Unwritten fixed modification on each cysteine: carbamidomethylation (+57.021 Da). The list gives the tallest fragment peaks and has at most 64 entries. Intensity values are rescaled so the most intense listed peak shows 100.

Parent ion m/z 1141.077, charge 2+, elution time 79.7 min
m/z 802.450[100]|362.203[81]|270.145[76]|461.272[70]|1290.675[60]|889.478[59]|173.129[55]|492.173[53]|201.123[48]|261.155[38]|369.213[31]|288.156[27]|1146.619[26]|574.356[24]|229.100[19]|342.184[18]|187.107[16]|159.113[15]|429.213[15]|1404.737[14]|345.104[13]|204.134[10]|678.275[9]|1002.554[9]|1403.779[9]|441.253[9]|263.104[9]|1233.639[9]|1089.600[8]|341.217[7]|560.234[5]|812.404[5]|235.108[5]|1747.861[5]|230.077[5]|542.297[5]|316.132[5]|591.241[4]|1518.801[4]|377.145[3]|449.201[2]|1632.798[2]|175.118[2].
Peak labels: a2 at 173.13, y2-NH3 at 187.11, b2 at 201.12, y2 at 204.13, internal PM at 229.10, internal DN at 230.08, internal FD-CO at 235.11, y3 at 261.16, internal FD at 263.10, b3-H2O at 270.15, b3 at 288.16, internal SPM at 316.13, internal PMI at 342.18, internal DND at 345.10, y4 at 362.20, b4-H2O at 369.21, internal FDN at 377.15, internal PMIV at 441.25, internal SVFD at 449.20, y5 at 461.27, internal FDND at 492.17, internal PMIVT at 542.30, y6 at 574.36, y8 at 802.45, y9 at 889.48, y10 at 1002.55, y11 at 1089.60, y12 at 1146.62, y13 at 1233.64, y14 at 1290.68, y16 at 1518.80, y18 at 1747.86
Proposed peptides:
1. SISVFDNDIGSGSISPMIVTGGK: 99%
Modifications: none | Calculated monoisotopic mass: 2280.1308 Da | Explained intensity: 91% | Bonds covered: 16 of 22 | Measured neutral mass: 2280.139 Da | Residues whose order the peaks leave open: S1-I2, V4-F5, D6-N7, D8-I9, P16-M17, G22-K23

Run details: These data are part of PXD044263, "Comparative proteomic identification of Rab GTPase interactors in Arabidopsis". The biological material was derived from Arabidopsis thaliana. Conditions of this sample: strain: Col-0; material: roots; treatment: naphthyl acetic acid; dose: 5 µM; time: 3 days after treatment (17 days growth); medium: 0.3x Murashige and Skoog, 1% sucrose, liquid; extract: anti-GFP co-immunoprecipitation of crosslinked microsomes. The digesting enzyme was trypsin. For these measurements the instrument was Q Exactive.